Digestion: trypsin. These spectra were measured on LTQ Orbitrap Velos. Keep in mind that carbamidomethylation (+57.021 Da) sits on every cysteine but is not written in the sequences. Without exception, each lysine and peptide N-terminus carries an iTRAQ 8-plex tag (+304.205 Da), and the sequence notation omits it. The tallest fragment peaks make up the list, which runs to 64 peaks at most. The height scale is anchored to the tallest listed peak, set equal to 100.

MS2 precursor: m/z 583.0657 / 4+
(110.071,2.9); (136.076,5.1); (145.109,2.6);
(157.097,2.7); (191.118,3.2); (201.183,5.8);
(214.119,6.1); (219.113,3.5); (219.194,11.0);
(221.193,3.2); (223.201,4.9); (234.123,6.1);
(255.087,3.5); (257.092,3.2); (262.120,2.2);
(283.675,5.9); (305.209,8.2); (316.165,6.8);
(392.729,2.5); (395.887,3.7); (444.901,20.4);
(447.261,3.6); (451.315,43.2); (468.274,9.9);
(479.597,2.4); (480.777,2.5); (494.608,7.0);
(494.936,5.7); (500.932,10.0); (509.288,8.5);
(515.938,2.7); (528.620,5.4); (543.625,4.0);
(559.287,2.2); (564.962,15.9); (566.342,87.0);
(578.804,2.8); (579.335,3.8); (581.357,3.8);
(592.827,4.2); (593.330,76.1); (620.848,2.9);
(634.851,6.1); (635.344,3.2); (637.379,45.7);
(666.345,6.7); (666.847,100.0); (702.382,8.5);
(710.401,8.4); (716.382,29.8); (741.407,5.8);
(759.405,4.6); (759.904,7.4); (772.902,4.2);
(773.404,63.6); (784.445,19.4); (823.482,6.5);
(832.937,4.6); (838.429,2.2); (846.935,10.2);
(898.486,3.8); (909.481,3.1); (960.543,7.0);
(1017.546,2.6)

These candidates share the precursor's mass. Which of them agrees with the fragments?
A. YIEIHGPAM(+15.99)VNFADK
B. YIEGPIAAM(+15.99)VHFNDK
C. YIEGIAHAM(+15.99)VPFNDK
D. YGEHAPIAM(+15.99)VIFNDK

A fits best.

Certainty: confident, 99%
Annotation: 110.071 = immonium H, 136.076 = immonium Y, 191.118 = internal-FA-CO, 214.119 = internal-VN, 219.113 = internal-FA, 234.123 = internal-NF-CO, 262.120 = internal-NF, 283.675 = y2 2+, 305.209 = whole tag, 392.729 = y4 2+, 451.315 = y1, 468.274 = b1, 480.777 = b5 2+, 509.288 = b6 2+, 566.342 = y2, 578.804 = precursor-NH3 4+, 581.357 = b2, 593.330 = b8 2+, 637.379 = y3, 666.847 = b9 2+, 710.401 = b3, 716.382 = b10 2+, 773.404 = b11 2+, 784.445 = y4, 823.482 = b4, 838.429 = b12-NH3 2+, 846.935 = b12 2+, 898.486 = y5, 960.543 = b5